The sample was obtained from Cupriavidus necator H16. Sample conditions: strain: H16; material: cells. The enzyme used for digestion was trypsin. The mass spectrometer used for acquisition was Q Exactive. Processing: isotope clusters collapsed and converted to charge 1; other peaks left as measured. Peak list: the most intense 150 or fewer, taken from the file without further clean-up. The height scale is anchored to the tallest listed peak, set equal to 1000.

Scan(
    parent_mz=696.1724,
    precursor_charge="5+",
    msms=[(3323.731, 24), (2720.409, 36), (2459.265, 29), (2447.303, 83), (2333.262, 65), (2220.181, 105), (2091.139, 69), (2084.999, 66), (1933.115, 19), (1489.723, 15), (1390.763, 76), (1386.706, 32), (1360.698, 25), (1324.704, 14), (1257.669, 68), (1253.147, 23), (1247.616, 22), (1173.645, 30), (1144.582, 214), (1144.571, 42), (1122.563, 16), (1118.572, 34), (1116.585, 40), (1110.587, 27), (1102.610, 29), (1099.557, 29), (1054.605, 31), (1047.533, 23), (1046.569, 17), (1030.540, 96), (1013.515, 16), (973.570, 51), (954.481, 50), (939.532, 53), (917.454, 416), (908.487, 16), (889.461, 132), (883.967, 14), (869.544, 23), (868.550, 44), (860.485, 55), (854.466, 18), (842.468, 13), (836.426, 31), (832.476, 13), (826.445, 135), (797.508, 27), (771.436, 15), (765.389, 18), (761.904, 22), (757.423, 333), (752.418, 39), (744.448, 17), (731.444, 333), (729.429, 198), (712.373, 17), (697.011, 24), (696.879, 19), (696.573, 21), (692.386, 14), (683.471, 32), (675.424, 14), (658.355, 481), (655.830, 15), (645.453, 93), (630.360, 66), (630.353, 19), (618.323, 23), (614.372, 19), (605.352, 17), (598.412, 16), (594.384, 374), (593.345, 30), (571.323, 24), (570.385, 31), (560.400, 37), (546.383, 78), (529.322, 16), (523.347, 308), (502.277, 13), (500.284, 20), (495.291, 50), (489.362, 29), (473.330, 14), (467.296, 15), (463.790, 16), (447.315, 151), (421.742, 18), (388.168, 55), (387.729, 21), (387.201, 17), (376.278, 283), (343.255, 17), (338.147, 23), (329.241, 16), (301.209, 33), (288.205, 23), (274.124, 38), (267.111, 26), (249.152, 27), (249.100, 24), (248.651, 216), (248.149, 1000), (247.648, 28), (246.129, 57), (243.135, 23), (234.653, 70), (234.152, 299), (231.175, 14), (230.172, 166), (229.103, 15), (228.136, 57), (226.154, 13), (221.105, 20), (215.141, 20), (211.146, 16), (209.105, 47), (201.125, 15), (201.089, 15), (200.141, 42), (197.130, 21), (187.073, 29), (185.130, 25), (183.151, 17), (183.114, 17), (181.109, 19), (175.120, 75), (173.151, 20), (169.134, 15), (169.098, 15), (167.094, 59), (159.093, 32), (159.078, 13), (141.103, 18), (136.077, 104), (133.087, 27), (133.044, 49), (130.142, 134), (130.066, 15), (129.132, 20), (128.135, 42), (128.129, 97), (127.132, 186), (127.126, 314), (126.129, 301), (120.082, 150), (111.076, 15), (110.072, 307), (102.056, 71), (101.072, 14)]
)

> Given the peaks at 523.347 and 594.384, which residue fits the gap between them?
The separation is 71.037, consistent with alanine (A) at residue mass 71.037.

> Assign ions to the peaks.
y1 +K[TMT6plex] = 376.278, y2 +F = 523.347, y3 +A = 594.384, y4 +H = 731.444, y5 +E = 860.485, y6 +L = 973.570, y7 +E = 1102.610, y8 +A = 1173.645, y14 = 2091.139, y15 +E = 2220.181, y15²⁺ = 1110.587, y16 +I = 2333.262, y17 +N = 2447.303, y19 +C[Carbamidomethyl]L = 2720.409, b1 +[TMT6plex]-A = 301.209, b2 +H[Carbamidomethyl] = 495.291, b2²⁺ = 248.149, b3 +Y = 658.355, b4 +V = 757.423, b5 +C[Carbamidomethyl] = 917.454, b6 +L = 1030.540, b7 +N = 1144.582, b8 +I = 1257.669, b9 +E = 1386.706, y5-H2O = 842.468, y5-H2O²⁺ = 421.742, a2 = 467.296, a3 = 630.353, a4 = 729.429, a5 = 889.461, a7 = 1116.585, internal HA-CO = 181.109, internal LA = 185.130, internal TL-H2O = 197.130, internal LN-CO = 200.141, internal AE = 201.089, internal HA = 209.105, internal TL = 215.141, internal LN = 228.136, internal IE = 243.135, internal C[Carbamidomethyl]L-CO = 246.129, internal EH-H2O = 249.100, internal EH = 267.111, internal C[Carbamidomethyl]L = 274.124, internal EHA = 338.147, internal C[Carbamidomethyl]LN = 388.168, imm E = 102.056, imm H = 110.072, imm F = 120.082, imm C(cam) = 133.044, imm Y = 136.077, whole tag = 230.172, reporter = 126.129, reporter = 127.126, reporter = 127.132, reporter = 128.129, reporter = 128.135, reporter = 129.132, reporter = 130.142, imm H M+1 = 111.076, whole tag M+1 = 231.175, b2²⁺ M+1 = 248.651, b2²⁺ M+2 = 249.152

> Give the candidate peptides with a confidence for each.
[TMT6plex]-AH[Carbamidomethyl]YVC[Carbamidomethyl]LNIEC[Carbamidomethyl]GK[TMT6plex]ETLAELEHAFK[TMT6plex]
P(correct): 0.90
Not ruled out: none close

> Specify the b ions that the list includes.
b1, b2, b3, b4, b5, b6, b7, b8 and b9.

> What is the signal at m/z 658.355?
The signal at m/z 658.355 is annotated b3: the first 3 residues (AHY), charge 1+.

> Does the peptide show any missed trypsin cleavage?
Total missed: 1 (after K12).